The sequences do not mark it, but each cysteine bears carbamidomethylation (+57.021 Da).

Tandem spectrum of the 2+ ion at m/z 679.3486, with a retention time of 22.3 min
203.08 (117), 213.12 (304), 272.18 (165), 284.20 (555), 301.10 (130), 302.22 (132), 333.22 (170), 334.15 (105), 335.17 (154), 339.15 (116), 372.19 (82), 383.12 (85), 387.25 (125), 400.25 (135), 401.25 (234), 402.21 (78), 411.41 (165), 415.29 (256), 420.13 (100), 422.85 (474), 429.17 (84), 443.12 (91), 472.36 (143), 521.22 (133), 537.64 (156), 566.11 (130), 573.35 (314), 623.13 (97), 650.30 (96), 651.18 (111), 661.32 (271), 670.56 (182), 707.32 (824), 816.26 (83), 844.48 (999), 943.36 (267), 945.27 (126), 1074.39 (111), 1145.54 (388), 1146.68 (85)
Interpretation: IVAMVHGETSTGR, confident
PTMs: none
Monoisotopic mass: 1356.6820 Da
Error: +0.5 ppm
Share of listed intensity explained: 66%
Cleavages seen: 9 of 12
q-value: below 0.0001
Protein's organism: Bacillus subtilis
Precursor neutral mass: 1356.683 Da
Residues the ladder does not order: I1-V2, T11-R13
Ion assignments: 333.22 (y3), 420.13 (y4), 521.22 (y5), 650.30 (y6), 707.32 (y7), 844.48 (y8), 422.85 (y8^2+), 943.36 (y9), 472.36 (y9^2+), 1074.39 (y10), 1145.54 (y11), 573.35 (y11^2+), 213.12 (b2), 284.20 (b3), 415.29 (b4), 387.25 (a4), 670.56 (p-18^2+), 1146.68 (y11 13C)

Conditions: The sample was obtained from Bacillus subtilis subsp. subtilis NCIB 3610 = ATCC 6051 = DSM 10. Sample details: strain: NCIB 3610; material: pellicle biofilm cells; time: 32 h. Proteolysis: trypsin. For these spectra the fragmentation method was HCD. The fragment scans are low resolution (about ±0.5 m/z).